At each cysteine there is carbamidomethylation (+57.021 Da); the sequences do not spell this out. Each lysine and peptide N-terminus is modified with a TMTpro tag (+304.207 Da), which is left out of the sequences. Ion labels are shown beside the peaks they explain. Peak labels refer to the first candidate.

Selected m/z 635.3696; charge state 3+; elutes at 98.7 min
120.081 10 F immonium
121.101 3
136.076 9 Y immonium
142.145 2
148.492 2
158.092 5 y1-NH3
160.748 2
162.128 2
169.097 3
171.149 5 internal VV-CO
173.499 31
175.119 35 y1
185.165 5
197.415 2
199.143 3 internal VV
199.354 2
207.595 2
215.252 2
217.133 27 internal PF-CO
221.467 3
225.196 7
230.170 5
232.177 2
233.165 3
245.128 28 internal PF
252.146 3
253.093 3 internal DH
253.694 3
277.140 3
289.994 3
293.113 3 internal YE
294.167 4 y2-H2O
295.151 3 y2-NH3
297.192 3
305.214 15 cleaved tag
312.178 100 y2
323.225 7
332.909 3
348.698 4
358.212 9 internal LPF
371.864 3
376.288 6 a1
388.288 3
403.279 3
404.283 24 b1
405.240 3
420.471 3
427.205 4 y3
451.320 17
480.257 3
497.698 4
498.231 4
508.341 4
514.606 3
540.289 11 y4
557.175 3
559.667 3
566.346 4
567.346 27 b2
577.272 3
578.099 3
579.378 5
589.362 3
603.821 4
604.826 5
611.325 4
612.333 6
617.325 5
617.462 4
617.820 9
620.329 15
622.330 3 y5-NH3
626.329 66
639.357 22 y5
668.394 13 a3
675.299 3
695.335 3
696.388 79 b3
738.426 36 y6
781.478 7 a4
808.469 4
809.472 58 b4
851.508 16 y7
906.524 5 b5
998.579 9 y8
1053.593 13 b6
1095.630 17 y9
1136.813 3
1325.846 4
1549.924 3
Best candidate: VYELPFIVVLDHR, 0.99
PTMs: only the fixed ones
Chemical formula: C85[13C]7H143N19[15N]2O22
Calculated mass: 1903.0892 Da
Mass error: -1.2 ppm
Intensity explained: 66%
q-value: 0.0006
Protein: Diacylglycerol lipase-beta (Daglb, P0C1S9)
Species: Rattus norvegicus
Observed mass: 1903.087 Da
Order not shown by the fragments: none

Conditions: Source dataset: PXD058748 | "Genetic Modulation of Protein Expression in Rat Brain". Source species: Rattus norvegicus. Conditions of this sample: material: whole brain. The protease here was trypsin. The measurements used Orbitrap Fusion as the mass spectrometer and HCD for fragmentation.